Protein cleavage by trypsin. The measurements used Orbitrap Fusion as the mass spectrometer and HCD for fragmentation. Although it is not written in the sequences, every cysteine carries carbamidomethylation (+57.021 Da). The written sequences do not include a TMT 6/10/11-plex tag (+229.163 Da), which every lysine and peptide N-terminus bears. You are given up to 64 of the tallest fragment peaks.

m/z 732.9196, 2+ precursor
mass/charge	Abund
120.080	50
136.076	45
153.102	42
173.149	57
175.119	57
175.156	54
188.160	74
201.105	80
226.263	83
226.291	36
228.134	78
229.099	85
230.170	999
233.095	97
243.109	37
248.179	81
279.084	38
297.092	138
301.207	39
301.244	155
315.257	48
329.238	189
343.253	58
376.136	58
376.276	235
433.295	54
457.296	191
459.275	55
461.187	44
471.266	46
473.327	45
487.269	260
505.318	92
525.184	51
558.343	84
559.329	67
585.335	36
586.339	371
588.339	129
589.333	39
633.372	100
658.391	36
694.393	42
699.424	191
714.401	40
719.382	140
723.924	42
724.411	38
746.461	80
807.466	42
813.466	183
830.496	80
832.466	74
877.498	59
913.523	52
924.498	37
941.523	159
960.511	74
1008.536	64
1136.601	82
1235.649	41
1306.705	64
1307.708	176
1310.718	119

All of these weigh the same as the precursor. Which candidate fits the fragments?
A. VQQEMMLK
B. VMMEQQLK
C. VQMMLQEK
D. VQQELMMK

The answer is C, VQMMLQEK. Matched fragment ions of the b and y series: 6 for A, 3 for B, 13 for C and 6 for D.

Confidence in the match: high, 99%
Fragment annotation:
| m/z | ion |
|---|---|
| 376.276 | y1 |
| 505.318 | y2 |
| 633.372 | y3 |
| 746.461 | y4 |
| 877.498 | y5 |
| 1008.536 | y6 |
| 1136.601 | y7 |
| 329.238 | b1 |
| 457.296 | b2 |
| 588.339 | b3 |
| 719.382 | b4 |
| 832.466 | b5 |
| 960.511 | b6 |
| 301.244 | a1 |
| 723.924 | precursor-H2O^2+ |
| 724.411 | precursor-NH3^2+ |
| 230.170 | tag ion |